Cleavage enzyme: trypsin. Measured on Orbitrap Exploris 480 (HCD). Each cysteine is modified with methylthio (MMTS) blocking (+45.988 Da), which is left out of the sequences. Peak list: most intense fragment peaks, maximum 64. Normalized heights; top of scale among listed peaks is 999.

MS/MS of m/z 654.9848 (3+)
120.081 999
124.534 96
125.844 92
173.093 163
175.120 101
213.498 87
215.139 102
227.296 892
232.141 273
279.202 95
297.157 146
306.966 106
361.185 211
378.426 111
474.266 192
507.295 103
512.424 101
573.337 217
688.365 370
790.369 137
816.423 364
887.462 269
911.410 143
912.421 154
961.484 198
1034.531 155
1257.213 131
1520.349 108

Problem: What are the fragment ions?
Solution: 120.081 F immonium, 173.093 internal-AT, 175.120 y1, 215.139 internal-IT, 232.141 y2, 297.157 b3, 361.185 y3, 474.266 y4, 507.295 b5, 573.337 y5, 688.365 y6, 816.423 y7, 887.462 y8, 911.410 b9-H2O, 912.421 b9-H2O isotope, 1034.531 y9

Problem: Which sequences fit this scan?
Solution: PAQPITCATFAQDVLEGR [very high, 99%]

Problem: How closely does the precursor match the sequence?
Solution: theoretical_mz=654.9852; error=-0.7 ppm.

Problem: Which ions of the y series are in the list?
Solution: y1, y2, y3, y4, y5, y6, y7, y8 and y9.

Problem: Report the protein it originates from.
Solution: PP2A regulatory subunit TAP46 (TAP46, Q8LDQ4), residues 261 to 278; the same sequence is also encoded elsewhere (other genes: 3).

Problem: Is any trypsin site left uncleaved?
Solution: No missed sites.